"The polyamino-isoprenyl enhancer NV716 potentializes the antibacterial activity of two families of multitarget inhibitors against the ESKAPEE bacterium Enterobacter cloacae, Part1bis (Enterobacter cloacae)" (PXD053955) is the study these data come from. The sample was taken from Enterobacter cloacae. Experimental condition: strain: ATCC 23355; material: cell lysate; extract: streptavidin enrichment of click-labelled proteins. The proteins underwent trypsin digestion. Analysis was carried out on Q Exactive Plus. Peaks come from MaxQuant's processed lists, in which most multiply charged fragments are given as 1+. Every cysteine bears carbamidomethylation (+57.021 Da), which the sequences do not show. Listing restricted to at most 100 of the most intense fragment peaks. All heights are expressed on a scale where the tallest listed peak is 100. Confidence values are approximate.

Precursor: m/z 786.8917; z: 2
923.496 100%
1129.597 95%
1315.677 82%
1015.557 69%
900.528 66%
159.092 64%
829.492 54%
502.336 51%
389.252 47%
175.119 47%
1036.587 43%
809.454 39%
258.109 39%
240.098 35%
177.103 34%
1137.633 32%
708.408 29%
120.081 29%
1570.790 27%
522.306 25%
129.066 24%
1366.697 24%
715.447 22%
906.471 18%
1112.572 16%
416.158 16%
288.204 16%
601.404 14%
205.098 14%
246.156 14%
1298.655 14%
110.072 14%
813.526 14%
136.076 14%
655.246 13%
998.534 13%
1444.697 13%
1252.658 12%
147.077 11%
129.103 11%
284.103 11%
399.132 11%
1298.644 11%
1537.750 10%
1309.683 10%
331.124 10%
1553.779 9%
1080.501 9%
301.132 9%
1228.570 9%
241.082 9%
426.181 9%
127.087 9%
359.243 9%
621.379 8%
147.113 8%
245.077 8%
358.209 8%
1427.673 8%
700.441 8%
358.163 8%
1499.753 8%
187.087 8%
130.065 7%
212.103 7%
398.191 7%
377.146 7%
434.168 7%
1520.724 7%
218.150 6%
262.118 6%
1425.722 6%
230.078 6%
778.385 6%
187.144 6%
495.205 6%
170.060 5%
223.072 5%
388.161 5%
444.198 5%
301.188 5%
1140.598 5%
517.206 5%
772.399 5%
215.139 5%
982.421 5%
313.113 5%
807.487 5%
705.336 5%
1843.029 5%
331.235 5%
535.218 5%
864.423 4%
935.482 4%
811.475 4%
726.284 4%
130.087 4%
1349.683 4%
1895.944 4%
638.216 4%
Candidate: EQWNDANNVLTIR (50%); EQWNDANNVLTLR (50%)
Annotated peaks for the leading candidate: imm(W) = 159.092; y(1) = 175.119; int LT-CO = 187.144; int LT = 215.139; int ND = 230.078; b(2)-H2O = 240.098; b(2)-NH3 = 241.082; b(2) = 258.109; y(2) = 288.204; int WN = 301.132; y(3) = 389.252; int WND = 416.158; b(3)-H2O = 426.181; y(4) = 502.336; y(5) = 601.404; b(5)-H2O = 655.246; y(6) = 715.447; b(6)-H2O = 726.284; prec-NH3++ = 778.385; y(7)-H2O = 811.475; y(7) = 829.492; y(8) = 900.528; y(9)-NH3 = 998.534; y(9) = 1015.557; y(10)-NH3 = 1112.572; y(10) = 1129.597; y(11)-NH3 = 1298.644; y(11) = 1315.677; y(12)-H2O = 1425.722